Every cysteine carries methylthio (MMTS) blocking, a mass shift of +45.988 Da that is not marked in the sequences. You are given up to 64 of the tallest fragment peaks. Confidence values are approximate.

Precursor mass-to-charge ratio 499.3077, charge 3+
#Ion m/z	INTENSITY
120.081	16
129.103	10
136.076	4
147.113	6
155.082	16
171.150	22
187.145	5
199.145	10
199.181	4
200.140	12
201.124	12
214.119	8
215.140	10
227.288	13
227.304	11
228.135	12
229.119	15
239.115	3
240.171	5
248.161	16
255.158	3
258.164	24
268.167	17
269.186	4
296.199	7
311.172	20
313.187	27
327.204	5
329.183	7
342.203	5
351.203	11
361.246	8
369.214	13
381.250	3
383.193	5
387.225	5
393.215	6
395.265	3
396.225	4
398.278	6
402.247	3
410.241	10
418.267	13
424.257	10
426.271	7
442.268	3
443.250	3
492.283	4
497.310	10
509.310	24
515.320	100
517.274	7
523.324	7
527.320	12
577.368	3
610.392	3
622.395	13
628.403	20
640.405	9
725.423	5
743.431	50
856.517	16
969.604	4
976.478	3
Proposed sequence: VVNLTLIDLPGLTK
Confidence: confident, 99%
Precursor error: -0.6 ppm; Explained intensity: 80%; Observed mass: 1494.901 Da; Specificity: one end was not made by the enzyme
Ions assigned: y1-H2O 129.103, y1 147.113, int PG 155.082, a2 171.150, int LT-CO 187.145, b2 199.145, int NL-CO 200.140, y4-NH3^2 201.124, int VN 214.119, int LT 215.140, int NL 228.135, int ID 229.119, y2 248.161, y5^2 258.164, int LPG 268.167, int NLT-H2O 311.172, b3 313.187, int VNL 327.204, int NLT 329.183, int LID 342.203, y3 361.246, int PGLT 369.214, int LPGL 381.250, int DLPG 383.193, a4 398.278, y4 418.267, b4 426.271, int NLTL 442.268, int TLID 443.250, y5-H2O 497.310, b5-H2O 509.310, y5 515.320, b5 527.320, y6-H2O 610.392, b6-H2O 622.395, y6 628.403, b6 640.405, y7-H2O 725.423, y7 743.431, y8 856.517, y9 969.604

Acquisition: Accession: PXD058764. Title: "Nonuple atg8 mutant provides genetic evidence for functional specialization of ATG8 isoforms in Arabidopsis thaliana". The sample was sourced from Arabidopsis thaliana. Experimental condition: strain: Col-0; material: seedlings, 7-day-old; extract: streptavidin pull-down of biotinylated proteins, on-bead trypsin digest. Digestion enzyme: trypsin. Instrument: Orbitrap Exploris 480; fragmentation: HCD.